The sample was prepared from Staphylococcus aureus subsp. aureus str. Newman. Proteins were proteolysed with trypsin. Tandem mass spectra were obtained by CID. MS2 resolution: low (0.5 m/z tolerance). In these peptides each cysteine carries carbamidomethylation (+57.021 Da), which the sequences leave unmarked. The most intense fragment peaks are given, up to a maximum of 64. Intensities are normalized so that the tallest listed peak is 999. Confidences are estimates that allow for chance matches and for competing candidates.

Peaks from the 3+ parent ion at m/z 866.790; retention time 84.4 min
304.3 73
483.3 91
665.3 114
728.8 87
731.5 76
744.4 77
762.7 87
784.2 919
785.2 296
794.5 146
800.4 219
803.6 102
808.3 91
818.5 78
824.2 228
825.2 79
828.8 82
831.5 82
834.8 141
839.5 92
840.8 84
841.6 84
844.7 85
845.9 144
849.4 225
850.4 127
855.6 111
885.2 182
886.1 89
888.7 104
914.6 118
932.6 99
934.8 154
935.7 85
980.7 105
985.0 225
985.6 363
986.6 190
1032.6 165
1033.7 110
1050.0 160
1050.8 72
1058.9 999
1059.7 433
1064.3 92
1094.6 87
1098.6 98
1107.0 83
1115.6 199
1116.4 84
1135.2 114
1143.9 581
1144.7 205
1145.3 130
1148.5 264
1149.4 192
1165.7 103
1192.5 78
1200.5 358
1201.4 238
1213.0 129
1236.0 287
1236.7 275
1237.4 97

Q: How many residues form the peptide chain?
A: It has 23 residues.

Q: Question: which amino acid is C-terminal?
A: R = arginine.

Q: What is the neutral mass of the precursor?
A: 2597.348 Da, which is the difference m/z − 1.00728 multiplied by 3.

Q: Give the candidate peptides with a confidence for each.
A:
1. KALGIFTVSDHILRDEATTPEER | 99%

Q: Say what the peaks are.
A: 304.3 = y_2, 483.3 = b_5, 731.5 = b_7, 784.2 = y_13++, 841.6 = y_14++, 885.2 = y_15++, 932.6 = y_8, 985.0 = y_17++ or b_18++, 1032.6 = b_10, 1033.7 = b_10 13C, 1058.9 = y_18++, 1143.9 = y_20++, 1148.5 = b_21++, 1200.5 = y_21++, 1213.0 = b_22++, 1236.0 = y_22++